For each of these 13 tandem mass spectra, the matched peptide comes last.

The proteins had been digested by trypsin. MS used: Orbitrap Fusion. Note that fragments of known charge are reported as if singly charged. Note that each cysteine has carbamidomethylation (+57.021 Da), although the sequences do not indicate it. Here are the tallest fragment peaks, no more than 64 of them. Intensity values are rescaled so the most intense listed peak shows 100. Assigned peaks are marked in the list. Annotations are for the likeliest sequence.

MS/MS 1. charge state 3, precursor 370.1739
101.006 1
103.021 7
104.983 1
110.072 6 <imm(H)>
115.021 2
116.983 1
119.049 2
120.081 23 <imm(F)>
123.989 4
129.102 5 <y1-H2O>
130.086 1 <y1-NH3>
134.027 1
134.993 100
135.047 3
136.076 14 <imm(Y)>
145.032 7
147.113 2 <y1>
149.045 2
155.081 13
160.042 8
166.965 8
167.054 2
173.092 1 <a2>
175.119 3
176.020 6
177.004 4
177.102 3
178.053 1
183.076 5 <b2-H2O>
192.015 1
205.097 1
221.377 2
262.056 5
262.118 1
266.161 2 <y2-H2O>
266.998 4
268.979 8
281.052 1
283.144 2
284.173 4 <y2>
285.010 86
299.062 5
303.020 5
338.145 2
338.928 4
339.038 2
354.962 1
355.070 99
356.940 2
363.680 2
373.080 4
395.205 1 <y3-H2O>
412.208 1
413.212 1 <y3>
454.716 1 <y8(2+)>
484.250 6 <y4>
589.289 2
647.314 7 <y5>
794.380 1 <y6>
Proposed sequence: EAGGFYAEHK, probability 90%
Molecular formula: C50H69N13O16 | Backbone bonds with an ion: 7 of 9

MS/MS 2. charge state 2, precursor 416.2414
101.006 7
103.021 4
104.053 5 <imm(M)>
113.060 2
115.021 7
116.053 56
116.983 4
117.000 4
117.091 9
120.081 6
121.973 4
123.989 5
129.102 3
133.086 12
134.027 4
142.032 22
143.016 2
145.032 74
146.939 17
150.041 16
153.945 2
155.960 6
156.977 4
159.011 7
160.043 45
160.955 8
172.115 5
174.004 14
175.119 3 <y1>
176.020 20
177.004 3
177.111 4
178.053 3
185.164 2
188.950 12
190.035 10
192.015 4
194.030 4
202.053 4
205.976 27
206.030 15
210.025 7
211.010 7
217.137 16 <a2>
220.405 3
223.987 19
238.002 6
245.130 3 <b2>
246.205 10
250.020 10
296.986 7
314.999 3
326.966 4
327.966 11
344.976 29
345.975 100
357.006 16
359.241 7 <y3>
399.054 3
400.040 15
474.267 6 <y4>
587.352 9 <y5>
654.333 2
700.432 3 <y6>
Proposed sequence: MLLDAIR, probability 90%
Molecular formula: C36H66N10O10S | Backbone bonds with an ion: 5 of 6

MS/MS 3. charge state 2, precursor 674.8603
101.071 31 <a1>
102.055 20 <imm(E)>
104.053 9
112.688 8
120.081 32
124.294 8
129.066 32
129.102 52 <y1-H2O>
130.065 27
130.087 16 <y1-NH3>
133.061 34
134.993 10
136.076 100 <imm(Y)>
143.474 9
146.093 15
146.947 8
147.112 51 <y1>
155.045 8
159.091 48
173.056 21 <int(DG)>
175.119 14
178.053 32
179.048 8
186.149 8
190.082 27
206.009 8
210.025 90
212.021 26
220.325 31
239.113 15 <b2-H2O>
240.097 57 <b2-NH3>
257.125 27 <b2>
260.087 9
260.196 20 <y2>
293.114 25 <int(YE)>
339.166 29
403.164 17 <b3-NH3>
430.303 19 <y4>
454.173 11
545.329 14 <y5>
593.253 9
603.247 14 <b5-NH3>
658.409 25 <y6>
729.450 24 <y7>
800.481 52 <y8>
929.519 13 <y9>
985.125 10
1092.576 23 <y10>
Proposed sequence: QQYEAALDGLLK, probability 99%
Molecular formula: C60H97N15O20 | Backbone bonds with an ion: 9 of 11

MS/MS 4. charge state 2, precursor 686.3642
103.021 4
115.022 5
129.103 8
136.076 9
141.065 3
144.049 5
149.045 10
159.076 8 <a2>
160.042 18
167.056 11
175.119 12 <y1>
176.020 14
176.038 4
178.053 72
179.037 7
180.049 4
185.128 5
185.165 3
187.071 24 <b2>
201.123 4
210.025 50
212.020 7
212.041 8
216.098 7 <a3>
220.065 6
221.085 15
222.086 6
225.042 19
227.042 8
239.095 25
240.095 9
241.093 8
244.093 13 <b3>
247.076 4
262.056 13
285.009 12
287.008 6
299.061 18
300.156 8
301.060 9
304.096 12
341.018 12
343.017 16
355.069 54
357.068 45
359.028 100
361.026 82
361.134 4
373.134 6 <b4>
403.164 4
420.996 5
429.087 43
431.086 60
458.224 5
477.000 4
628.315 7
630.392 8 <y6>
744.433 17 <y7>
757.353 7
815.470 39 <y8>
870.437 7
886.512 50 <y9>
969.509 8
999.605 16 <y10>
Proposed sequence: GEGELAANGSLVVR, probability 99%
Molecular formula: C57H98N18O21 | Backbone bonds with an ion: 8 of 13

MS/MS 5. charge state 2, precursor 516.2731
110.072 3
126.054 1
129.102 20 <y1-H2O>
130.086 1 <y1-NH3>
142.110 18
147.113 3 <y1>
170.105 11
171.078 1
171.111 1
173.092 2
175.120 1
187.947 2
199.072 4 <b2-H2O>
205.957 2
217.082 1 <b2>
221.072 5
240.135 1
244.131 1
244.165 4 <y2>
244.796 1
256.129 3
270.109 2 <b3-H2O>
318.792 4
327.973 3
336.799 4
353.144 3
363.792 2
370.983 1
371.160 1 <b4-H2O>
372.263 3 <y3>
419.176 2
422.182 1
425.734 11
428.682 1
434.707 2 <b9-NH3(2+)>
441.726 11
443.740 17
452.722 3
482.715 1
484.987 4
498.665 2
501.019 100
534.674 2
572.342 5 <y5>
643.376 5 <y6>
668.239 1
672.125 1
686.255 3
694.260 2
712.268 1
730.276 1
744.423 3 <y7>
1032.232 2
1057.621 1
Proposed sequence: ESATAAEKPK, probability 90%
Molecular formula: C43H74N12O17 | Backbone bonds with an ion: 7 of 9 | From protein: Isoform 3 of Hexokinase-1 (HK1, P19367-3) | Species: Homo sapiens

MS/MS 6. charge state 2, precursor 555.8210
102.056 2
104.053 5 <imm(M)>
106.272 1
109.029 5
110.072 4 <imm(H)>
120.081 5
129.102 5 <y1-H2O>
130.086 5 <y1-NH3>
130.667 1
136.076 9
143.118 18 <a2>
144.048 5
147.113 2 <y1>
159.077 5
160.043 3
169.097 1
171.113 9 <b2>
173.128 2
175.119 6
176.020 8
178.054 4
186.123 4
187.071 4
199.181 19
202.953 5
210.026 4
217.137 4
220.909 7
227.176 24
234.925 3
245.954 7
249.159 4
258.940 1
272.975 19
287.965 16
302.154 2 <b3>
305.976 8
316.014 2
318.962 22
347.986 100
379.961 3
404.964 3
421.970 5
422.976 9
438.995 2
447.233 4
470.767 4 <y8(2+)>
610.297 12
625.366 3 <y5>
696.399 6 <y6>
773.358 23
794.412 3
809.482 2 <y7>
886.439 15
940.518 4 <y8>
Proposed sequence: AVMLAHDLLK, probability 90%
Molecular formula: C50H87N13O13S | Backbone bonds with an ion: 5 of 9

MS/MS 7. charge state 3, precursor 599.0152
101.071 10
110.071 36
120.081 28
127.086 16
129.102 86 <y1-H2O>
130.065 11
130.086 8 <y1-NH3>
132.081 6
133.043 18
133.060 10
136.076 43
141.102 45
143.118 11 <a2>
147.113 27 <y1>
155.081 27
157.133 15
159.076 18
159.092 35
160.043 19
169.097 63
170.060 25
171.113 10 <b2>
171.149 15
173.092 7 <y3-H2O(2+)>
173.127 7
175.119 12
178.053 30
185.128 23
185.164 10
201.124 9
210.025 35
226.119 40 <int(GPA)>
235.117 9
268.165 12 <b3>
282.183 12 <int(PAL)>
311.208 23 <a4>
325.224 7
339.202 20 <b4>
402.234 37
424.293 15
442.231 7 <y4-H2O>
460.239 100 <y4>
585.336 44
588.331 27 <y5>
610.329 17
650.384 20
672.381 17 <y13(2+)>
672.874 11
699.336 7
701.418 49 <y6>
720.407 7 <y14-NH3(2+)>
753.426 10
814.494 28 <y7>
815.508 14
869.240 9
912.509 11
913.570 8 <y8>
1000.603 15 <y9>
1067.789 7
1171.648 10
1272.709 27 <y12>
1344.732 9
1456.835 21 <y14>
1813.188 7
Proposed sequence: LGPALATGNSVILKPSEK, probability 99%
Molecular formula: C80H139N21O25 | Backbone bonds with an ion: 12 of 17

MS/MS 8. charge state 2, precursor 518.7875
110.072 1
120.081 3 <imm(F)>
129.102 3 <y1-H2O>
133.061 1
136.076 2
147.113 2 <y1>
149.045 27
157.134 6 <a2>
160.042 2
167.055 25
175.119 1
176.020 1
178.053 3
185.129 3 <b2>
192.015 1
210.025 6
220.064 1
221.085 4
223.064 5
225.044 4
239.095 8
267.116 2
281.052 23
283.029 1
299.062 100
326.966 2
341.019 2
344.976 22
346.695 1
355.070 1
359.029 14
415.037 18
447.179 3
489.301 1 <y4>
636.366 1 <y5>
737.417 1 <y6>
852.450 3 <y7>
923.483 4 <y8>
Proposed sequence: IADTFTQLK, probability 90%
Molecular formula: C47H77N11O15 | Backbone bonds with an ion: 6 of 8

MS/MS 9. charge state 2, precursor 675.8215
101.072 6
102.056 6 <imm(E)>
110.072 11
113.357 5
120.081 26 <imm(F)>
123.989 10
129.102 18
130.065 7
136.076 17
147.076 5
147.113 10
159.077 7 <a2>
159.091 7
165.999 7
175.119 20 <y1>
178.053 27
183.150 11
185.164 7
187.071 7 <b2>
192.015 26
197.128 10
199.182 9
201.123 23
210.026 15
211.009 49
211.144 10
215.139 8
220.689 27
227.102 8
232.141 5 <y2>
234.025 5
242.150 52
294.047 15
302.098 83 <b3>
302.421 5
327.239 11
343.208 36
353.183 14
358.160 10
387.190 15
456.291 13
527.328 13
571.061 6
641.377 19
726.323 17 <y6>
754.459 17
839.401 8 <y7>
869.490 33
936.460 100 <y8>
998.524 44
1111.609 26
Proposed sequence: ADDIPLSMFEGR, probability 99%
Molecular formula: C58H91N15O20S | Backbone bonds with an ion: 7 of 11

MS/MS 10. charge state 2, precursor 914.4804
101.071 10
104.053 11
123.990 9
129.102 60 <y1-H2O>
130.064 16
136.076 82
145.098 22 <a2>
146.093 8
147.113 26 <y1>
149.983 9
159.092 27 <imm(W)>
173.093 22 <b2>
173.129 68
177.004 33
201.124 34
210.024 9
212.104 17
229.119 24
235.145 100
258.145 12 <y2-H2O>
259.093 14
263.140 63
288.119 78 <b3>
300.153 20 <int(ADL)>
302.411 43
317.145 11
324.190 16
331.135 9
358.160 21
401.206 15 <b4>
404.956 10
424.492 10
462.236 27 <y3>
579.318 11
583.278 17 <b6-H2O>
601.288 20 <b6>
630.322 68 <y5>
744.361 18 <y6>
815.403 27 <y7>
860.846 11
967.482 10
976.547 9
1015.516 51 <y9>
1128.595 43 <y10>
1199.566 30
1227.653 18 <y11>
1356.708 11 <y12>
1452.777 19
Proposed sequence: TADLAEVITVANPAWEK, probability 99%
Molecular formula: C82H130N20O27 | Backbone bonds with an ion: 12 of 16

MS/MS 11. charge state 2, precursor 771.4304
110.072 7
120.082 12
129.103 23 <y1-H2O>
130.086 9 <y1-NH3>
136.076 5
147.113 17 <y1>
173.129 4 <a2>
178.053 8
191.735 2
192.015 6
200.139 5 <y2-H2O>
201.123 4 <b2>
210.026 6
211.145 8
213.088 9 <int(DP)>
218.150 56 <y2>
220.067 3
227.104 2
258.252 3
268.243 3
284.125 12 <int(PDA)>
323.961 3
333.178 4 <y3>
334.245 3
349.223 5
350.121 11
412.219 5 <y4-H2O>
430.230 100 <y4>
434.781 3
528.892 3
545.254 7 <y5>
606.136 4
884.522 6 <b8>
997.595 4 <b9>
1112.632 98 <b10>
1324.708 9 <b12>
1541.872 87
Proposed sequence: SLRDVISLLDPDAK, probability 99%
Molecular formula: C67H116N18O23 | Backbone bonds with an ion: 7 of 13

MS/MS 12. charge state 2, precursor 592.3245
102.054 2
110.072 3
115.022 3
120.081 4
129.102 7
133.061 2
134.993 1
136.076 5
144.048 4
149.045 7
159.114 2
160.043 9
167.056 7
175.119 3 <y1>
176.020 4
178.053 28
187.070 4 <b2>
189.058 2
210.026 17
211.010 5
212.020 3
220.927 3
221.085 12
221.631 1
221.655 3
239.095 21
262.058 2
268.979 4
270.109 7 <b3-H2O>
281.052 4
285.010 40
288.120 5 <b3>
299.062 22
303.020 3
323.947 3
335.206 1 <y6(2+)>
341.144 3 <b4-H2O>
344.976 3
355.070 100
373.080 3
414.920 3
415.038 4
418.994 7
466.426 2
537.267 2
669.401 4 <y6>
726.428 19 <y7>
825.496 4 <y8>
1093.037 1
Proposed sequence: ADTAVGPIVNAR, probability 90%
Molecular formula: C50H86N16O17 | Backbone bonds with an ion: 6 of 11

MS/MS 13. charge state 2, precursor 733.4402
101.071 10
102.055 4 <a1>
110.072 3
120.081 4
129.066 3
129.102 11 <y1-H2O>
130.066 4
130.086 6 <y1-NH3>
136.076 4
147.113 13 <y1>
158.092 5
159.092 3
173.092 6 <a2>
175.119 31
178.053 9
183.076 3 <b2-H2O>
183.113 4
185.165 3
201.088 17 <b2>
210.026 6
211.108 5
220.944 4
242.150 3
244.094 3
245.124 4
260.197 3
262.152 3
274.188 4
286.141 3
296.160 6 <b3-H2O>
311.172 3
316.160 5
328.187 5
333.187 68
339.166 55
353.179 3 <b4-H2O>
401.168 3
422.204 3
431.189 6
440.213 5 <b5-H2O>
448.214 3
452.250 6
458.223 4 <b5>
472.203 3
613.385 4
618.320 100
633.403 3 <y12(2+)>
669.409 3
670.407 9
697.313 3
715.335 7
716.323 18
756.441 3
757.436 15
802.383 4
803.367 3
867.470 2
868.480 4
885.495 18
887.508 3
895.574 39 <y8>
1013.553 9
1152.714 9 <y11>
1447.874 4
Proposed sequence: EALGSLPVRPLSVK, probability 90%
Molecular formula: C66H116N18O19 | Backbone bonds with an ion: 5 of 13